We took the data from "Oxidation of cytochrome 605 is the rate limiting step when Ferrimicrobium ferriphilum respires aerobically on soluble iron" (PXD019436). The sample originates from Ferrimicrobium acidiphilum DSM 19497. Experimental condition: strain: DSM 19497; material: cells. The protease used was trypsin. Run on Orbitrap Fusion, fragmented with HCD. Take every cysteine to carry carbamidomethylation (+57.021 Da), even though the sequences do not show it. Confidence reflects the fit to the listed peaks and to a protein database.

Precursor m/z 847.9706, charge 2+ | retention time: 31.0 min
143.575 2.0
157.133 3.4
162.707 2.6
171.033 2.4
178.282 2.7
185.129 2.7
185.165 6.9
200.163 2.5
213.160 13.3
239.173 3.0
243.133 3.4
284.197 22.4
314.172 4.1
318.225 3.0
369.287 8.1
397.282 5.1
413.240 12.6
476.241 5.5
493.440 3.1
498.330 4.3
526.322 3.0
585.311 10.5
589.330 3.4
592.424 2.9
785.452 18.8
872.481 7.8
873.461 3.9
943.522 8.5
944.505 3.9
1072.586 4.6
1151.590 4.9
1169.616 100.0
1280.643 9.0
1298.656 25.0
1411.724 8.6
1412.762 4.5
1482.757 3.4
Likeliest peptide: IVAIEPEASPVLSGGQK
Estimated confidence: secure
Mods: none | Calculated mass: 1693.9251 Da | Source protein: Cysteine synthase (cysK1, A0A0D8FRU4)
Marked peaks: 157.133 = internal AI-CO; 185.129 = internal AI; 185.165 = a2; 213.160 = b2; 243.133 = internal IE; 284.197 = b3; 314.172 = internal AIE; 369.287 = a4; 397.282 = b4; 413.240 = internal VAIE; 476.241 = y5; 498.330 = a5; 526.322 = b5; 585.311 = y12++; 589.330 = y6; 785.452 = y8; 872.481 = y9; 943.522 = y10; 1151.590 = y12-H2O; 1169.616 = y12; 1280.643 = y13-H2O; 1298.656 = y13; 1411.724 = y14